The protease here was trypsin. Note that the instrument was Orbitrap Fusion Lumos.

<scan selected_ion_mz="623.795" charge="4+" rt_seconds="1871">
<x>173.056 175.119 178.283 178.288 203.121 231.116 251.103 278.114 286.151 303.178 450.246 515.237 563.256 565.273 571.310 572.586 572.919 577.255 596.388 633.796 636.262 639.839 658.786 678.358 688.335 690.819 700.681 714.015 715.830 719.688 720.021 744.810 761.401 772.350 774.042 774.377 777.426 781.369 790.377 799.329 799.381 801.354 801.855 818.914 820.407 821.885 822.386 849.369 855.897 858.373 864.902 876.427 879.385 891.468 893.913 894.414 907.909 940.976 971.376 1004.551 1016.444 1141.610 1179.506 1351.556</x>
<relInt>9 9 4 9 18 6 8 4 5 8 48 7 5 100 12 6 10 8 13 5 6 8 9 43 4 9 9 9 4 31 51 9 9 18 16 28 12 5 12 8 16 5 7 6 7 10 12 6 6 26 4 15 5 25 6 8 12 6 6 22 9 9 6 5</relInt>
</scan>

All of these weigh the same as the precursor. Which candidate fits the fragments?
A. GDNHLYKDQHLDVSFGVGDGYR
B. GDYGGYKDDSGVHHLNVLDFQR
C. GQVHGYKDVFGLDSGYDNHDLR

Selected: B, GDYGGYKDDSGVHHLNVLDFQR.

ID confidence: 99%
Interpreted peaks: 565.273 = y4, 720.021 = y19+++ isotope, 450.246 = y3, 678.358 = y5, 719.688 = y19+++, 774.377 = y20+++ isotope, 858.373 = b16++, 891.468 = y7, 1004.551 = y8, 774.042 = y20+++, 876.427 = y15++, 907.909 = b17++, 777.426 = y6, 571.310 = y9++, 572.919 = b16+++ isotope, 1141.610 = y9, 175.119 = y1, 761.401 = y13++, 744.810 = b14++, 173.056 = b2, 700.681 = y18+++, 639.839 = y10++, 303.178 = y2, 801.855 = b15++ isotope, 971.376 = b9, 572.586 = b16+++, 818.914 = y14++, 849.369 = b16-H2O++, 1351.556 = b13, 801.354 = b15++, 286.151 = y2-NH3, 278.114 = YGG internal